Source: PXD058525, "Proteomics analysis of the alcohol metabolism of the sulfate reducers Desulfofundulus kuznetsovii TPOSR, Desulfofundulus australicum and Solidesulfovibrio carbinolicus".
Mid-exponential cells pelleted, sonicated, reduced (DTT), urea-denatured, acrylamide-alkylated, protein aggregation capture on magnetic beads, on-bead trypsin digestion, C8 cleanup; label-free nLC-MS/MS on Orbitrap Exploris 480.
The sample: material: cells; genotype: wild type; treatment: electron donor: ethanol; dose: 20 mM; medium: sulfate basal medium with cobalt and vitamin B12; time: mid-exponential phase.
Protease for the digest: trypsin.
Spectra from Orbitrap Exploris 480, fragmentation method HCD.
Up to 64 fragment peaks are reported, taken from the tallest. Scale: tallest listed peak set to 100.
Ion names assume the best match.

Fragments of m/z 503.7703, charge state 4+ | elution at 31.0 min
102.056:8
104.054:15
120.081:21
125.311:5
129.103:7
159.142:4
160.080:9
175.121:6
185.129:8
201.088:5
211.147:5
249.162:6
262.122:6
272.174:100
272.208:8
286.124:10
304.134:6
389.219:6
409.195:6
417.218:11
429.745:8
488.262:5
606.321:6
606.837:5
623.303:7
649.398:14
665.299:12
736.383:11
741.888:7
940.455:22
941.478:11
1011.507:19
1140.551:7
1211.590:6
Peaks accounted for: y_1 +R 175.121; y_2 +P 272.174; y_10^2 606.321; y_13^2 +AEA 741.888; b_3 +MTA 304.134; b_4 +I 417.218; b_3-H2O 286.124; b_14-NH3^2 736.383; internal AI 185.129; internal AE 201.088; internal AGFL 389.219; internal DRH 409.195; imm. E 102.056; imm. M 104.054; imm. F 120.081
What it could be:
1) MTAIIAEAGFLVDRHDPR - 90%
Mods: none
Mass error: +10.5 ppm
Explained intensity: 57%
Protein: Ferrous iron transport protein B (feoB, A0A4P6HNW3)
Protein positions: 188-205
Observed mass: 2011.052 Da